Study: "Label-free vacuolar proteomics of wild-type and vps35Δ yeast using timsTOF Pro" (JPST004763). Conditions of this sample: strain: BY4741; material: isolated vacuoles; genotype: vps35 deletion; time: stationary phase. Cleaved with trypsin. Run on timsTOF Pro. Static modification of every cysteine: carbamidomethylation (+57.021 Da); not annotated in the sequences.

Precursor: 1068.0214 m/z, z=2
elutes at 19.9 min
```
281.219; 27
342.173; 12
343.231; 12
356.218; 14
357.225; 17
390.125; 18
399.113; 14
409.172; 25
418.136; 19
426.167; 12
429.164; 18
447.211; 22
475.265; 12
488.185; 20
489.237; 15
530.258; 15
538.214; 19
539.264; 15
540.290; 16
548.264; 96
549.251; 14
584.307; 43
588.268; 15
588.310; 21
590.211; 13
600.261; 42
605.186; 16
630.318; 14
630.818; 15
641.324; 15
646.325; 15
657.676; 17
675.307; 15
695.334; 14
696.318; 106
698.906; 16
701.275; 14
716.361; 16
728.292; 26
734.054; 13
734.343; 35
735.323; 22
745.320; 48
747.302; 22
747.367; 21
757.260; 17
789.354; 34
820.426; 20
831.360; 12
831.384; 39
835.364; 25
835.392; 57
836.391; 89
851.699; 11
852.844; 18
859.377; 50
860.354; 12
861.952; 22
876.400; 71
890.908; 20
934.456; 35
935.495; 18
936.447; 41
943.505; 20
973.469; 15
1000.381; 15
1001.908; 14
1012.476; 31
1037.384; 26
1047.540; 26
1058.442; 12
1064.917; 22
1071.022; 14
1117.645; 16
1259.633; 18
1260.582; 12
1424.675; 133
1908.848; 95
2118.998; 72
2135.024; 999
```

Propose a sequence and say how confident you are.
ILENNEYPDIVTWTENGK 0.99

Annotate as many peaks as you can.
356.218 → b3
447.211 → y4
530.258 → y5-H2O
548.264 → y5
584.307 → b5
630.318 → y11²⁺
630.818 → y11²⁺+i
695.334 → b6-H2O
696.318 → b6-NH3
734.343 → y6
835.392 → y7
859.377 → b7-NH3
876.400 → b7
934.456 → y8
973.469 → b8
1047.540 → y9
1259.633 → y11
1908.848 → y16
2135.024 → p